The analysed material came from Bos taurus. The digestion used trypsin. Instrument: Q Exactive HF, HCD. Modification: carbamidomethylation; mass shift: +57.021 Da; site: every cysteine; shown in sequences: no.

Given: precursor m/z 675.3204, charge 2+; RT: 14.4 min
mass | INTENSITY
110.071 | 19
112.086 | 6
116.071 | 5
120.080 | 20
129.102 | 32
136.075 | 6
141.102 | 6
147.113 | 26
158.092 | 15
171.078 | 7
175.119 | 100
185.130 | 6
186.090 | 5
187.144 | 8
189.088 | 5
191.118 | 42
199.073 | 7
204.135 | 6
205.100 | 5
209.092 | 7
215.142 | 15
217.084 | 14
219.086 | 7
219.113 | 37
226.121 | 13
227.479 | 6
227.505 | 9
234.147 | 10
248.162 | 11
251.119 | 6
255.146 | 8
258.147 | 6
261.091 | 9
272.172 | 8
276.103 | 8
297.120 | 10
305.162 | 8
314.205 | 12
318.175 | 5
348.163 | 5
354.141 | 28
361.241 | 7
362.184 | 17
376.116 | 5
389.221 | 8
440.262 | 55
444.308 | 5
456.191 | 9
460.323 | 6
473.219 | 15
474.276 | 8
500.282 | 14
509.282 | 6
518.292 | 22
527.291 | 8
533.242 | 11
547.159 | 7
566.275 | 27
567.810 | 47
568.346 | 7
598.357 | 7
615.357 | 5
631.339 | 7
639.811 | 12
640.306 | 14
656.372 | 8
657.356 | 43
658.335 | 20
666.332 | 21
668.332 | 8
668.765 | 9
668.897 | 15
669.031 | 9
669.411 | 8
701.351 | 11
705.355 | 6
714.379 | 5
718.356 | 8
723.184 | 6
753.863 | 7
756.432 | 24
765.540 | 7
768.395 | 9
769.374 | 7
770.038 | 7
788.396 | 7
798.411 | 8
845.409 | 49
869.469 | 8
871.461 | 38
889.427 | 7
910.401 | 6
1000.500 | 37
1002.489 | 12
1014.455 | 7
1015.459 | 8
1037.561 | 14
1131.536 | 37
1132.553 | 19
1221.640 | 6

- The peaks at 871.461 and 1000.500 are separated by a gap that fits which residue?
  A residue mass of 129.043, that of glutamate (E), matches the observed gap of 129.039.

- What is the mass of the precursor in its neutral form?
  Evaluating 2 × (m/z − 1.00728) gives 1348.626 Da.

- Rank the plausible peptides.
  AFMEDSTKPAPR 90%

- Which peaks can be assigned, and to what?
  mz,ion
175.12,y(1)
272.17,y(2)
440.26,y(4)
568.35,y(5)
669.41,y(6)
756.43,y(7)
871.46,y(8)
1000.50,y(9)
1131.54,y(10)
566.28,y(10)²⁺
639.81,y(11)²⁺
219.11,b(2)
910.40,b(8)
158.09,y(1)-NH3
255.15,y(2)-NH3
191.12,a(2)
666.33,parent-H2O²⁺
376.12,MED internal
112.09,R-NH3 immonium
120.08,F immonium